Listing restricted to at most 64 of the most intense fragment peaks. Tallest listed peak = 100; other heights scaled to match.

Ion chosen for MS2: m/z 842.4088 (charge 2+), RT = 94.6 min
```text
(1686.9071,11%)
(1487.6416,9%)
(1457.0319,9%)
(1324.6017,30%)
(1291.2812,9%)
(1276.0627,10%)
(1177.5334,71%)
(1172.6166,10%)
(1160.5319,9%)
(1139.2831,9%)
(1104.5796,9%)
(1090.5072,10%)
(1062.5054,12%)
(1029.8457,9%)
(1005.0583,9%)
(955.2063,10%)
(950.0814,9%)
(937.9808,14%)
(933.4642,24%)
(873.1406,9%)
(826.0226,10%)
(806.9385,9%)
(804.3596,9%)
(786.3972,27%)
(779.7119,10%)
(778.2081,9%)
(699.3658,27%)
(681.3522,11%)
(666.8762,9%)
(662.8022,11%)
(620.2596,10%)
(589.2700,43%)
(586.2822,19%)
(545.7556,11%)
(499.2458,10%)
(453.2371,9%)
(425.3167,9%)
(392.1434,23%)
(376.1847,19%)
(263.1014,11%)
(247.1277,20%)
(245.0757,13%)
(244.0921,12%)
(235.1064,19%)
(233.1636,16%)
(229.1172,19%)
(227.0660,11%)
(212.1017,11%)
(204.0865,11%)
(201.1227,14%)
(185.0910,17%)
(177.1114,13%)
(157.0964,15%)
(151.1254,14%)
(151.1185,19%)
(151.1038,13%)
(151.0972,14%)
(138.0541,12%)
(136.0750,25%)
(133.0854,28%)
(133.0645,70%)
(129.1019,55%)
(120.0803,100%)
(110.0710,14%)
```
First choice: SPAKDSLSFEDFLDL [very high]
Mods: none | Molecular formula: C76H114N16O27 | Theoretical neutral mass: 1682.8039 Da | Bonds covered: 10 of 14 | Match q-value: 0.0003 | Organism: Homo sapiens
Annotation: 120.0803 = imm F | 1177.5334 = b11 | 589.2700 = b11(2+) | 1324.6017 = b12 | 699.3658 = b7 | 786.3972 = b8 | 933.4642 = b9 | 392.1434 = FED internal | 247.1277 = y2 | 235.1064 = SF internal | 229.1172 = y2-18 | 376.1847 = DFL internal | 586.2822 = b6 | 185.0910 = b2 | 157.0964 = a2 | 201.1227 = SL internal | 245.0757 = ED internal | 1062.5054 = b10 | 263.1014 = DF internal | 681.3522 = b7-18 | 227.0660 = ED-18 internal | 662.8022 = b12(2+) | 499.2458 = b5

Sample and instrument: Sampled organism(s): Homo sapiens. Sample details: material: tumor tissue; clinical group: clear cell renal cell carcinoma; extract: HLA class II peptides (Tü39 and L243 immunoprecipitation). These peptides were analyzed without prior protease digestion. MS/MS on LTQ Orbitrap, fragmentation by HCD.